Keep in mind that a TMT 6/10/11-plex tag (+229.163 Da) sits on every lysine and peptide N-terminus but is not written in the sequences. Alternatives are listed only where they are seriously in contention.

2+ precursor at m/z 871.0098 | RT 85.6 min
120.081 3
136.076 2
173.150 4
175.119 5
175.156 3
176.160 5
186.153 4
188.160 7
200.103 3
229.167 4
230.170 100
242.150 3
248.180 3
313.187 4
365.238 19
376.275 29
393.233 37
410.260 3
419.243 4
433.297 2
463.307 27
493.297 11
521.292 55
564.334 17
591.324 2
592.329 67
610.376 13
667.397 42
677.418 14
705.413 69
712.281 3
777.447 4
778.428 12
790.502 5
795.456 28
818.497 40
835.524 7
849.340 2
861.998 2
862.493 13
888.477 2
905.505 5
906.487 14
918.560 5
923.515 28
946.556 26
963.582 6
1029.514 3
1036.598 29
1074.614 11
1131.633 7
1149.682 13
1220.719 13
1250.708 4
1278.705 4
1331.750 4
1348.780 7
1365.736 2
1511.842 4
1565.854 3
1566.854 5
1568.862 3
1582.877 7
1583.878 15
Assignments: 376.275 y1, 463.307 y2, 610.376 y3, 667.397 y4, 795.456 y5, 923.515 y6, 1036.598 y7, 1149.682 y8, 1220.719 y9, 1348.780 y10, 393.233 b1, 521.292 b2, 592.329 b3, 705.413 b4, 818.497 b5, 946.556 b6, 1074.614 b7, 1131.633 b8, 1278.705 b9, 1365.736 b10, 777.447 y5-H2O, 778.428 y5-NH3, 905.505 y6-H2O, 906.487 y6-NH3, 1331.750 y10-NH3, 365.238 a1, 493.297 a2, 564.334 a3, 677.418 a4, 790.502 a5, 918.560 a6, 1250.708 a9, 861.998 prec-H2O^2, 862.493 prec-NH3^2, 200.103 int. QA, 242.150 int. LQ, 313.187 int. QAL, 120.081 immonium F, 136.076 immonium Y, 230.170 tag ion
Top candidate: YQALLQQGFSK [0.99]
PTMs: only the fixed ones | Chemical formula: C75[13C]8H131N17[15N]2O21 | Monoisotopic mass: 1739.9976 Da | Precursor mass error: +4.3 ppm | Bonds covered: 10 of 10 | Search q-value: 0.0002 | Protein's organism: Drosophila melanogaster | Stretches of unproven order: none

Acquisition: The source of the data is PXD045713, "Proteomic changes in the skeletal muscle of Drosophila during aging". Sampled organism(s): Drosophila melanogaster. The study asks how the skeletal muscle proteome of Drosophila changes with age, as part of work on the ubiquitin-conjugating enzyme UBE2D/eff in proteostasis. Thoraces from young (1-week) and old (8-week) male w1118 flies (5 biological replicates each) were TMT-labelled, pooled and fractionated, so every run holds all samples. Thoraces (50 per sample) homogenised in 8 M urea, LysC/trypsin digestion, TMT 10-plex labelling, pooled, basic pH reverse-phase fractionation, acidic pH C18 nanoLC-MS/MS on Orbitrap Fusion, data-dependent HCD. Sample details: run type: fraction series; strain: w1118; material: thorax (skeletal muscle), male; mixed conditions: age 1 week and 8 weeks; fraction: 12. Proteins were proteolysed with trypsin. How were the spectra acquired? On Orbitrap Fusion, using HCD.